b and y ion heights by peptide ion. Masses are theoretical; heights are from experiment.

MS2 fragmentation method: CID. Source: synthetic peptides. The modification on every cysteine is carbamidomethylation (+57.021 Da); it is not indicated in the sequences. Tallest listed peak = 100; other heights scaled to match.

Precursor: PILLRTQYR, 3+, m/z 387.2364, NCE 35
175.119,1 = y1
211.144,6 = b2
284.148,1 = y4++
297.210,1 = b5++
324.228,1 = b3
338.182,1 = y2
362.198,1 = y5++
411.763,1 = b7++
418.741,9 = y6++
466.241,2 = y3
475.283,100 = y7++
493.295,1 = b8++
531.825,23 = y8++
567.289,1 = y4
593.413,1 = b5
694.461,1 = b6
723.390,1 = y5
822.520,1 = b7

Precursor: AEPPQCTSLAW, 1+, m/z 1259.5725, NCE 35
389.218,1 = y3
395.193,1 = b4
476.250,1 = y4
523.251,1 = b5
577.298,1 = y5
683.282,1 = b6
737.329,1 = y6
784.329,6 = b7
865.387,1 = y7
871.361,2 = b8
962.440,1 = y8
984.445,22 = b9
1055.483,41 = b10
1059.493,100 = y9
1188.535,1 = y10

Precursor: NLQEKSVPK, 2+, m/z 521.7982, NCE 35
147.113,1 = y1
215.637,1 = y4++
228.134,15 = b2
244.166,100 = y2
307.169,1 = b5++
343.234,9 = y3
344.205,2 = y6++
350.685,1 = b6++
356.193,17 = b3
408.235,23 = y7++
430.266,21 = y4
448.745,2 = b8++
464.777,45 = y8++
485.235,19 = b4
558.361,30 = y5
613.330,6 = b5
687.404,51 = y6
700.362,9 = b6
799.431,76 = b7
815.462,87 = y7
896.484,3 = b8
928.546,1 = y8

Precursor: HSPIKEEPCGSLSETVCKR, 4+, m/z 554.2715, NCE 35
155.086,1 = y3+++
175.119,4 = y1
188.109,1 = y4+++
188.448,1 = b5+++
218.121,1 = b4++
225.098,17 = b2
231.462,1 = b6+++
232.126,3 = y3++
274.477,1 = b7+++
281.660,3 = y4++
282.169,2 = b5++
303.214,3 = y2
322.151,1 = b3
331.511,1 = y8+++
332.184,32 = y5++
360.171,2 = b9+++
360.522,2 = y9+++
379.529,3 = y10+++
396.705,2 = y6++
408.189,3 = b11+++
411.211,7 = b7++
435.235,11 = b4
440.221,16 = y7++
459.738,7 = b8++
463.245,31 = y3
465.224,62 = y12+++
496.763,12 = y8++
508.238,4 = y13+++
517.908,8 = b14+++
539.753,9 = b9++
540.279,12 = y9++
562.313,11 = y4
563.330,6 = b5
568.264,1 = b10++
568.790,14 = y10++
593.950,6 = y15+++
611.780,6 = b11++
631.645,2 = y16+++
648.805,11 = y11++
663.996,45 = y17+++
668.322,7 = b12++
680.656,6 = b18+++
692.373,3 = b6
697.332,100 = y12++
711.838,8 = b13++
761.853,7 = y13++
776.359,12 = b14++
792.403,7 = y6
821.415,6 = b7
826.374,16 = y14++
826.883,16 = b15++
876.417,1 = b16++
879.435,7 = y7
890.422,15 = y15++
918.468,1 = b8
946.964,1 = y16++
956.432,1 = b17++
992.519,2 = y8
995.490,1 = y17++
1020.480,1 = b18++
1078.499,1 = b9
1136.573,2 = y10
1522.699,1 = y13

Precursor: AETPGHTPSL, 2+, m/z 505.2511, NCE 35
201.087,33 = b2
219.134,2 = y2
297.138,1 = b6++
302.135,40 = b3
306.161,1 = y6++
316.187,11 = y3
347.661,3 = b7++
354.687,14 = y7++
396.188,64 = b8++
399.187,1 = b4
405.211,83 = y8++
417.234,8 = y4
439.704,22 = b9++
456.209,2 = b5
469.733,3 = y9++
554.293,1 = y5
593.268,6 = b6
611.315,5 = y6
694.315,7 = b7
708.367,100 = y7
791.368,4 = b8
809.415,43 = y8
878.400,5 = b9
938.458,1 = y9

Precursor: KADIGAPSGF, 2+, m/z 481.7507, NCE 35
166.086,8 = y1
200.139,1 = b2
223.108,8 = y2
243.140,1 = b5++
278.658,1 = b6++
310.140,2 = y3
315.166,4 = b3
327.184,1 = b7++
370.701,1 = b8++
399.211,2 = b9++
407.193,97 = y4
428.250,26 = b4
485.272,2 = b5
535.251,21 = y6
556.309,100 = b6
648.335,5 = y7
653.362,3 = b7
740.394,16 = b8
763.362,1 = y8
797.415,23 = b9
834.399,1 = y9

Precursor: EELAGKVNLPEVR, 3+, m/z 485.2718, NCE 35
175.119,1 = y1
202.119,1 = y3++
250.645,38 = y4++
259.092,3 = b2
274.187,6 = y2
307.187,4 = y5++
314.669,1 = b6++
364.203,2 = b7++
364.208,2 = y6++
372.177,2 = b3
403.230,5 = y3
413.743,4 = y7++
421.224,1 = b8++
443.214,1 = b4
477.766,15 = b9++
477.790,15 = y8++
500.235,100 = b5
500.283,100 = y4
506.301,61 = y9++
541.819,49 = y10++
590.814,2 = b11++
598.362,28 = y11++
613.367,5 = y5
628.330,1 = b6
640.348,1 = b12++
727.398,5 = b7
727.410,5 = y6
826.478,1 = y7
841.441,1 = b8
954.525,1 = b9
954.573,1 = y8

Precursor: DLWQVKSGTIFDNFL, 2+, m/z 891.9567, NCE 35
279.170,6 = y2
393.213,2 = y3
415.198,8 = b3
429.229,2 = b7++
508.240,12 = y4
508.264,12 = b9++
543.256,14 = b4
571.298,3 = y10++
638.340,6 = b11++
642.325,42 = b5
655.309,75 = y5
684.862,4 = y12++
695.854,4 = b12++
752.875,8 = b13++
768.393,21 = y6
770.420,13 = b6
777.901,28 = y13++
826.409,100 = b14++
834.443,11 = y14++
857.452,12 = b7
869.440,27 = y7
914.473,5 = b8
926.462,9 = y8
1013.494,21 = y9
1015.521,11 = b9
1128.605,52 = b10
1141.589,36 = y10
1240.657,17 = y11
1275.673,22 = b11
1368.716,8 = y12
1390.700,6 = b12
1504.743,8 = b13
1554.795,2 = y13
1651.812,1 = b14

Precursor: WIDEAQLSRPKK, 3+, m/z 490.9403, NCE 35
147.113,1 = y1
186.634,1 = y3++
264.684,1 = y4++
275.208,1 = y2
300.171,13 = b2
308.200,2 = y5++
364.742,2 = y6++
372.261,2 = y3
415.198,1 = b3
428.772,3 = y7++
464.290,8 = y8++
528.362,1 = y4
528.812,14 = y9++
544.240,1 = b4
550.280,1 = b9++
586.325,100 = y10++
615.277,1 = b5
615.394,1 = y5
642.867,30 = y11++
662.854,7 = b11++
728.478,1 = y6
743.336,1 = b6
856.420,1 = b7
856.536,1 = y7
927.573,1 = y8
943.452,1 = b8
1099.553,1 = b9
1196.606,1 = b10

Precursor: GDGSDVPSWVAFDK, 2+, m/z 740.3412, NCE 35
230.077,1 = b3
262.140,1 = y2
317.109,1 = b4
409.208,2 = y3
432.136,3 = b5
475.243,1 = y8++
480.245,8 = y4
524.777,1 = y9++
531.205,28 = b6
579.314,4 = y5
582.290,1 = y10++
625.806,1 = y11++
628.257,1 = b7
654.317,2 = y12++
711.830,1 = y13++
715.289,1 = b8
765.393,1 = y6
852.425,2 = y7
901.369,2 = b9
949.478,100 = y8
1000.437,5 = b10
1048.546,8 = y9
1071.474,2 = b11
1163.573,4 = y10
1218.543,2 = b12
1250.605,1 = y11
1307.627,1 = y12
1333.570,1 = b13

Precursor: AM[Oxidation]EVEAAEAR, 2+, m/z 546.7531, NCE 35
175.119,3 = y1
219.080,23 = b2
246.156,17 = y2
259.140,1 = y5++
348.122,23 = b3
373.196,1 = y7++
375.199,24 = y3
446.236,31 = y4
447.191,58 = b4
511.235,15 = y9++
517.273,44 = y5
576.233,19 = b5
646.315,98 = y6
647.271,41 = b6
718.308,16 = b7
745.384,44 = y7
847.350,15 = b8
874.427,100 = y8
918.387,4 = b9

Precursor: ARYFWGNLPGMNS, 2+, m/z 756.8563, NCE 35
220.093,1 = y2
228.146,1 = b2
351.133,1 = y3
391.193,1 = b6++
391.209,1 = b3
408.155,1 = y4
448.214,1 = b7++
504.756,3 = b8++
505.208,83 = y5
538.277,8 = b4
553.283,2 = b9++
581.793,1 = b10++
618.292,10 = y6
647.313,10 = b11++
704.335,15 = b12++
721.338,2 = y12++
724.357,16 = b5
732.334,3 = y7
781.378,3 = b6
789.356,7 = y8
895.421,9 = b7
975.435,7 = y9
1008.505,100 = b8
1105.558,2 = b9
1122.504,1 = y10
1162.579,2 = b10
1285.567,3 = y11
1293.620,12 = b11

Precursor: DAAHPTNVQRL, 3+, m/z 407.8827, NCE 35
132.102,1 = y1
187.071,12 = b2
198.087,1 = b4++
258.108,7 = b3
258.169,7 = y4++
288.203,5 = y2
297.138,2 = b6++
315.190,2 = y5++
354.159,5 = b7++
365.714,1 = y6++
395.167,5 = b4
414.240,3 = y7++
416.262,30 = y3
467.723,1 = b9++
482.770,4 = y8++
492.220,1 = b5
515.330,7 = y4
518.288,100 = y9++
545.773,5 = b10++
553.807,3 = y10++
593.268,1 = b6
629.373,1 = y5
707.311,7 = b7
730.421,1 = y6
806.379,1 = b8
827.473,3 = y7